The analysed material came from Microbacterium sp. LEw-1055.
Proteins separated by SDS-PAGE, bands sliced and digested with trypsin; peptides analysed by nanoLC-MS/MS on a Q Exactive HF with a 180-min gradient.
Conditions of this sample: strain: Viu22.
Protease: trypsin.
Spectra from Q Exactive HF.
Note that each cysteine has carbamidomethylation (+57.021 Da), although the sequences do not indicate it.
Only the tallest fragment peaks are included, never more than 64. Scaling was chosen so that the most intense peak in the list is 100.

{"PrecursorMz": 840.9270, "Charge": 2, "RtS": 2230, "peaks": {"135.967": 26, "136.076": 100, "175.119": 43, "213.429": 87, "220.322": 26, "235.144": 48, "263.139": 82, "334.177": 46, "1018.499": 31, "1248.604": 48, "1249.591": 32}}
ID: YVAVTEGDKTEAELR (confidence 0.90)
Modified residues: none | Formula: C72H117N19O27 | Calculated monoisotopic mass: 1679.8366 Da | Precursor mass error: +1.7 ppm | Bond coverage: 4 of 14 | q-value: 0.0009 | From protein: L-arabinose isomerase (araA, A0A2T7WBS6) | Position in protein: 190-204 | Precursor neutral mass: 1679.839 Da
Matched peaks:
| m/z | ion |
|---|---|
| 136.076 | Y immonium |
| 175.119 | y1 |
| 235.144 | a2 |
| 263.139 | b2 |
| 334.177 | b3 |
| 1248.604 | y11 |